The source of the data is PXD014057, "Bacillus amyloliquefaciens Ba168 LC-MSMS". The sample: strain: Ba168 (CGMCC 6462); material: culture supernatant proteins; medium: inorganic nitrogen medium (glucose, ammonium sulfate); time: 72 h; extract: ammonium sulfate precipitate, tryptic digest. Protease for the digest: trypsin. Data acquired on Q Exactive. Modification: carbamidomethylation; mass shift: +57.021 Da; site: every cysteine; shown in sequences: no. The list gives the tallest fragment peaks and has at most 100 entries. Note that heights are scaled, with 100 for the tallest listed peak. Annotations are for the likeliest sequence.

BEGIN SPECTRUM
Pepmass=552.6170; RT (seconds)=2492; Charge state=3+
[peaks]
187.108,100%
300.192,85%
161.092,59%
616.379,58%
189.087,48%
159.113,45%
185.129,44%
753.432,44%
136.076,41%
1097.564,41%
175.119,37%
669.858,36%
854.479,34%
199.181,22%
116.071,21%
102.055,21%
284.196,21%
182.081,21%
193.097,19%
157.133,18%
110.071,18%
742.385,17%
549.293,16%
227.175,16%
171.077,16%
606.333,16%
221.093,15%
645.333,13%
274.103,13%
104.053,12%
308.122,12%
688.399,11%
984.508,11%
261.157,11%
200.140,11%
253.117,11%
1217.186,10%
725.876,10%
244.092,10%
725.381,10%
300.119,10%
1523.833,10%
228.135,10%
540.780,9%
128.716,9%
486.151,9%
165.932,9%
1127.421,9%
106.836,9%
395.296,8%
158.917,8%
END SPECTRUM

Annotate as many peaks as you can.
102.055 → imm(E)
110.071 → imm(H)
161.092 → a2
171.077 → b2-H2O
175.119 → y1
189.087 → b2
274.103 → internal-SEG
300.119 → b3-H2O
540.780 → y9-NH3++
549.293 → y9++
616.379 → y5
669.858 → y12++
725.381 → y13-H2O++
725.876 → y13-NH3++
753.432 → y6
854.479 → y7
1097.564 → y9

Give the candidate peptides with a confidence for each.
TSEGALNETHSILQR
Confidence: secure

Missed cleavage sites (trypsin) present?
No.

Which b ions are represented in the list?
b2.

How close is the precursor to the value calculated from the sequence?
With a calculated m/z of 552.6164, the error comes to +1.0 ppm.